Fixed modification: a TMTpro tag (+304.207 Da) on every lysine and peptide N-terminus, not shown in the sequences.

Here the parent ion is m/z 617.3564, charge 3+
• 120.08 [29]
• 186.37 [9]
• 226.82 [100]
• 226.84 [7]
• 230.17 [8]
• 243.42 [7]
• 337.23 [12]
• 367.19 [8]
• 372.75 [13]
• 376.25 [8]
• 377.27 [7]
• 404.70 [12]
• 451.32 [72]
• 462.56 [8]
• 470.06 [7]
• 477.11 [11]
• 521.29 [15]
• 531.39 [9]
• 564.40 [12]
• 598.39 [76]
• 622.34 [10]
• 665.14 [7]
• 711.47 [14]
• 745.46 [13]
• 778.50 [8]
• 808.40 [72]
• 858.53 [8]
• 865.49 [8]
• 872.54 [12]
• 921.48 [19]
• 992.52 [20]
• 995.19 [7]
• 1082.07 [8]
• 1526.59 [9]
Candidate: TN(deam)TEGIAFLFK
Confidence: 98%
Chemical formula: C74[13C]14H138N14[15N]4O24
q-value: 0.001
From protein: Dihydrolipoyl dehydrogenase (lpdA, Q6MJP0)
Position in protein: 96-106
Taxon: Bdellovibrio bacteriovorus
Measured neutral mass: 1849.047 Da
Stretches of unproven order: T1-N2, E4-G5
Labelled peaks: 598.39: y2+, 451.32: y1+, 808.40: b5+, 120.08: imm F, 992.52: b7+, 921.48: b6+, 521.29: b2+, 711.47: y3+, 622.34: b3+, 858.53: y4+

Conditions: For digestion, trypsin was used. Recorded on Orbitrap Fusion Lumos.